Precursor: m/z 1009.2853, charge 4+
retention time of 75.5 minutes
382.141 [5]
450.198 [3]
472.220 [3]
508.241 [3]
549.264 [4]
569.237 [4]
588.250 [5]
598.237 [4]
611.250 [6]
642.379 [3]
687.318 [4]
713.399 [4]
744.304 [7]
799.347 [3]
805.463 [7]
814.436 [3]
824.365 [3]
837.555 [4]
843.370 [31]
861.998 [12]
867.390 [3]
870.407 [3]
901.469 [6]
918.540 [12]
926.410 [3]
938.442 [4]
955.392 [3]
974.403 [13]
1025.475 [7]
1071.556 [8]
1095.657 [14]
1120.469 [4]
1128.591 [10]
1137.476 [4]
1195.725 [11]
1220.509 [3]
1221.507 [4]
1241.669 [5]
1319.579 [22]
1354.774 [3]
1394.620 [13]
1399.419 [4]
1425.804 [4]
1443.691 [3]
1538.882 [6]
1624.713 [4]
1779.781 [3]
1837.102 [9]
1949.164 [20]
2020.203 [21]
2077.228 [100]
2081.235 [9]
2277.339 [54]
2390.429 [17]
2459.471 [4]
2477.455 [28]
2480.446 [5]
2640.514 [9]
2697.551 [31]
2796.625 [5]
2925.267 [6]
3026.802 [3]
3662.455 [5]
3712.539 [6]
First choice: MYSSFQVMYTVGYSLSLGALLLALAILGGLSKLHC[Carbamidomethyl]TR 0.99
Molecular formula: C184H297N45O50S3; Calculated monoisotopic mass: 4033.1243 Da; Explained intensity: 81%; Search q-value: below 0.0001; Source protein: Glucagon receptor (GCGR, P47871); Species: Homo sapiens; Stretches of unproven order: M1-S3, S4-Q6, G29-L30, K32-R37
What each peak is: 2077.23 (y20), 2277.34 (y22), 843.37 (b7), 2697.55 (y26), 2477.46 (y24), 1319.58 (b11-H2O), 2020.20 (y19), 1949.16 (y18), 2390.43 (y23), 1095.66 (y21^2), 1394.62 (b12), 974.40 (b8), 862.00 (y16^2), 918.54 (y17^2), 1195.73 (y23^2), 1128.59 (y10), 2640.51 (y25), 1071.56 (y9), 805.46 (y15^2), 744.30 (b6), 1538.88 (y14), 901.47 (y7), 2796.63 (y27), 382.14 (b3), 1241.67 (y11), 713.40 (y13^2), 598.24 (b5-H2O), 1137.48 (b9), 1120.47 (b9-NH3), 1425.80 (y13), 1221.51 (b10-NH3), 2459.47 (y24-H2O), 1220.51 (b10-H2O), 814.44 (y6), 1354.77 (y12), 450.20 (internal SSFQ)

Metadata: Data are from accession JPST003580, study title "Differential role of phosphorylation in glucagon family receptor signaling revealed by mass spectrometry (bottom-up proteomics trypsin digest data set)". Organism of origin: Homo sapiens. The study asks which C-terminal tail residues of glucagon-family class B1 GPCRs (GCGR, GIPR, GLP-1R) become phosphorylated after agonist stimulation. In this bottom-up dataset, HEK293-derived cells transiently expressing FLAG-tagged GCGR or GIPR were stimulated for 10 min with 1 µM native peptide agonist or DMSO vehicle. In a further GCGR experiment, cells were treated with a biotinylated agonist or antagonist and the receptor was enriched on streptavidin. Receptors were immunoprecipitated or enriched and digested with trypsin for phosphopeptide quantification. Sample conditions: strain: FreeStyle 293-F; material: cells; treatment: vehicle (DMSO); time: 10 min. Protease for the digest: trypsin.